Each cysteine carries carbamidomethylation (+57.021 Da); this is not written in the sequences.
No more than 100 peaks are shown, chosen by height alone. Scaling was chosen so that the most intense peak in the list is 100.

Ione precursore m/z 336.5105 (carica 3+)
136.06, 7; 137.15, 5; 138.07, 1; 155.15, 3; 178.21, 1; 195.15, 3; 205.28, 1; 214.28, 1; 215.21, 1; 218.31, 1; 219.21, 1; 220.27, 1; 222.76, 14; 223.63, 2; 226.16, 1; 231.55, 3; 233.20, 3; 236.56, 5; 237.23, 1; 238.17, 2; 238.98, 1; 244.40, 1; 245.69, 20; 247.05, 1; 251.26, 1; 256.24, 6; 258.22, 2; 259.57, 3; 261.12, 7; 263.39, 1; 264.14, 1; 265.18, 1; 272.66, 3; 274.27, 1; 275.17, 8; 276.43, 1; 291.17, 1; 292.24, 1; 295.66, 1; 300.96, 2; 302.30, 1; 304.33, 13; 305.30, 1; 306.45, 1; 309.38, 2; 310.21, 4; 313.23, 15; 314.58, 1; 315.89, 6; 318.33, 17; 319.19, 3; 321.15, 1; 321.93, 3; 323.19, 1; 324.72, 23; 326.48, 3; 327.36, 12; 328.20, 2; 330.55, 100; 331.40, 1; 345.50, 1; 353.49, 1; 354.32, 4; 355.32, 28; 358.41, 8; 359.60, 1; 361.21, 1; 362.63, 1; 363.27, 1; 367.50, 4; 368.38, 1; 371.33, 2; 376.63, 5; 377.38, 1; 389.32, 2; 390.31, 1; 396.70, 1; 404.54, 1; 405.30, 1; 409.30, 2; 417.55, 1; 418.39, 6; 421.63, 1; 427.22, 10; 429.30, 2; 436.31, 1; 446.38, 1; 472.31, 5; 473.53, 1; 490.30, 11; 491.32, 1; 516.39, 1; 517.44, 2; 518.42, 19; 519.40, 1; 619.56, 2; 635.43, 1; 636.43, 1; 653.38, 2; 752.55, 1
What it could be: {"HHNTYVTK(+8)": "99%"}
Theoretical neutral mass: 1006.5076 Da
Matched intensity: 57%
Cleavages seen: 6 of 7
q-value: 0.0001
Ion assignments:
136.06 → imm(Y)
155.15 → y1
195.15 → b3^2
245.69 → b4^2
256.24 → y2
275.17 → b2
310.21 → y5^2
318.33 → b5-18^2
327.36 → b5^2
330.55 → p-18^3
355.32 → y3
389.32 → b3
390.31 → b3 isotope
427.22 → b7^2
472.31 → b4-18
490.30 → b4
491.32 → b4 isotope
518.42 → y4
519.40 → y4 isotope
653.38 → b5

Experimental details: The sample is from Staphylococcus aureus subsp. aureus str. Newman. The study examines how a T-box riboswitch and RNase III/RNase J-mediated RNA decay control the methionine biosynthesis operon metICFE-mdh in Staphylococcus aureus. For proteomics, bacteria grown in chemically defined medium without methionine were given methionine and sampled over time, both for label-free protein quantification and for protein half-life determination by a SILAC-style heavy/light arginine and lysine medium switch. Digestion was done with trypsin. Peptide fragmentation: CID. Fragment m/z values are accurate only to about 0.5.